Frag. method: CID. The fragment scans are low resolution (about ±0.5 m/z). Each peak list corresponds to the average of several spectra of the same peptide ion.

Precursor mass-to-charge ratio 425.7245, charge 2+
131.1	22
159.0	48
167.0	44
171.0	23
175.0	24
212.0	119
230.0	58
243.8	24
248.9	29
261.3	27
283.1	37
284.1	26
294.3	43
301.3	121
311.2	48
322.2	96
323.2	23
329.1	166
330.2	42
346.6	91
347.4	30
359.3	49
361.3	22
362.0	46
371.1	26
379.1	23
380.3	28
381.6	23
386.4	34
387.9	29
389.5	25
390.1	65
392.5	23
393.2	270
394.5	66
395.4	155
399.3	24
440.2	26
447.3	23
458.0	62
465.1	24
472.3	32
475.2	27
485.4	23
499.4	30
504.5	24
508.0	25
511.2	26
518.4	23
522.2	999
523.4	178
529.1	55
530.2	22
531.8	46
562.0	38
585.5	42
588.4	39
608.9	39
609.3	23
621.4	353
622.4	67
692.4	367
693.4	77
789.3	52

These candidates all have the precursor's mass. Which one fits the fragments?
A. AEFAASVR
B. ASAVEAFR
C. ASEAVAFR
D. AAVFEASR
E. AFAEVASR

(B)
Matched b and y ions: 3 for A, 15 for B, 10 for C, 5 for D and 3 for E.

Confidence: high
Ion assignments:
175.0,y1
322.2,y2
393.2,y3
522.2,y4
621.4,y5
692.4,y6
346.6,y6(2+)
159.0,b2
230.0,b3
329.1,b4
529.1,b6
212.0,b3-H2O
440.2,b5-H2O
511.2,b6-H2O
131.1,a2
530.2,b6+i
622.4,y5+i
693.4,y6+i